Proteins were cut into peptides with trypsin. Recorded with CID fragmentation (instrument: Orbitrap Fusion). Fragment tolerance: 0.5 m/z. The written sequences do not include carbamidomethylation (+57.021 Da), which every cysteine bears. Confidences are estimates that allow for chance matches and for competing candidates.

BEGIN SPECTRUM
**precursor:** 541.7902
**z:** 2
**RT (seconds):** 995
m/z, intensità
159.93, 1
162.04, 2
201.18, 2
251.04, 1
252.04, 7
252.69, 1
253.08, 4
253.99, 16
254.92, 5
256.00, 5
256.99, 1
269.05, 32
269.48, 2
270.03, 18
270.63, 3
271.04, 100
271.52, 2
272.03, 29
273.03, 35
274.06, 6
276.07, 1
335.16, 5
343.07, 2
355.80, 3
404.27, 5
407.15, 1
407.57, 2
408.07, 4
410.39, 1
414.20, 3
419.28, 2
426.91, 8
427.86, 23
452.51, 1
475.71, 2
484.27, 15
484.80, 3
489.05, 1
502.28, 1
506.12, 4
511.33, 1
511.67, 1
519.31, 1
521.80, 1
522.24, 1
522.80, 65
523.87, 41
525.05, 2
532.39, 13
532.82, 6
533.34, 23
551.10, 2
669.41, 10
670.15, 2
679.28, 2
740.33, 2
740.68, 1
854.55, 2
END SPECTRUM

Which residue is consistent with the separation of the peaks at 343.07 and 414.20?
The spacing comes out at 71.13. That corresponds to alanine (A), residue mass 71.04.

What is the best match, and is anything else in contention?
DLNAHKQTR
Estimated confidence: 99%

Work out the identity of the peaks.
y3 = 404.27; y4 = 532.39; y5 = 669.41; y5++ = 335.16; y6 = 740.33; y7 = 854.55; y7++ = 427.86; y8++ = 484.27; b3 = 343.07; b4 = 414.20; b6 = 679.28; parent-H2O++ = 532.82

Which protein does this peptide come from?
Uncharacterized protein At4g15545 (At4g15545, Q93W28), residues 298 to 306; the same sequence is also encoded elsewhere (other genes: 2).